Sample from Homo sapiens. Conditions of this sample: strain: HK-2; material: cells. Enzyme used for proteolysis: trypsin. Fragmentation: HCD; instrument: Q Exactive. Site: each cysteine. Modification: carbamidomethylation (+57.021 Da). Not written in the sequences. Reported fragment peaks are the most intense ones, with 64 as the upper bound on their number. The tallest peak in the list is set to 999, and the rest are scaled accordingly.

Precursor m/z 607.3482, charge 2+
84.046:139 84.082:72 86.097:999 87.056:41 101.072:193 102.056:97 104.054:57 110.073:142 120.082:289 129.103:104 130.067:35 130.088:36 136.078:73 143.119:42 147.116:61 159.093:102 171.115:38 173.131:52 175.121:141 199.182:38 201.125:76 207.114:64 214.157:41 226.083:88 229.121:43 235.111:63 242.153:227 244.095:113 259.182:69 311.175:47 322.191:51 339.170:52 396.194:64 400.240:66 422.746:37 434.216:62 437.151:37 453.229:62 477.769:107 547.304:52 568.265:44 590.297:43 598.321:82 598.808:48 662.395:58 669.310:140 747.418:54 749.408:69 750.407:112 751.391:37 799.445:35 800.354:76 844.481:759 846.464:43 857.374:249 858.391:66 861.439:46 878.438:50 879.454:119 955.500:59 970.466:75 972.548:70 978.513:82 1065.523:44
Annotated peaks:
84.05 imm Q-NH3
86.10 imm L/I
101.07 a2
143.12 internal GI-CO
171.12 internal GI
173.13 internal SL-CO
175.12 y1
201.13 internal SL
214.16 a3
242.15 b3
322.19 y5-NH3 2+
422.75 y7 2+
434.22 y3
477.77 y8-H2O 2+
547.30 y4
747.42 y6
844.48 y7
955.50 y8-NH3
972.55 y8
Best candidate: AGIQPSLLCVR (very high, 99%)
Calculated mass: 1212.6649 Da | Intensity explained: 48% | Bond coverage: 6 of 10 | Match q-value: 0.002 | Source protein: Melanotransferrin (MELTF, P08582) | Taxon: Homo sapiens | Stretches of unproven order: A1-I3, S6-L7, C9-V10